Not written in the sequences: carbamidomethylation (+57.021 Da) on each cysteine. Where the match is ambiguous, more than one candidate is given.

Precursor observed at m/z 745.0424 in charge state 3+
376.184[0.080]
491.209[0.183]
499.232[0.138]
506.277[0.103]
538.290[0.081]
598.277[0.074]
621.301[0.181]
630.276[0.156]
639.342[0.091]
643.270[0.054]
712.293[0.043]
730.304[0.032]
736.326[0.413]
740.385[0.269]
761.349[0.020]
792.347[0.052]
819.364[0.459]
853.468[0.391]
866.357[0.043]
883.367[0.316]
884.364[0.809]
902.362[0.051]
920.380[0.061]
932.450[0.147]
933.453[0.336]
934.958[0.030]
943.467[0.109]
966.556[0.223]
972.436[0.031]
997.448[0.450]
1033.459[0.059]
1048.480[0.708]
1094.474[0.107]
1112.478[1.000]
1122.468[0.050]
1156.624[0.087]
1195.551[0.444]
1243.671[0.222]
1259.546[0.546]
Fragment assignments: 538.290 = y4, 639.342 = y5, 740.385 = y6, 853.468 = y7, 966.556 = y8, 1156.624 = y9, 1243.671 = y10, 943.467 = y16^2, 761.349 = b7, 934.958 = y16-NH3^2, 972.436 = b9-H2O
Putative IDs:
1) FSLPSDNTQSW(kyn)LLTTYLDK	90%
Mods: oxidation to kynurenine on W11; Mass error: +4.6 ppm; Intensity explained: 18%; Measured neutral mass: 2232.105 Da

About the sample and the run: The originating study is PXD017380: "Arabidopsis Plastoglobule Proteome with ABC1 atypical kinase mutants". Sample origin: Arabidopsis thaliana. Conditions of this sample: strain: Col-0; time: 2.5 weeks growth; medium: soil, 16 hour photoperiod. Peptides were generated by digestion with trypsin. For these measurements the instrument was Q Exactive.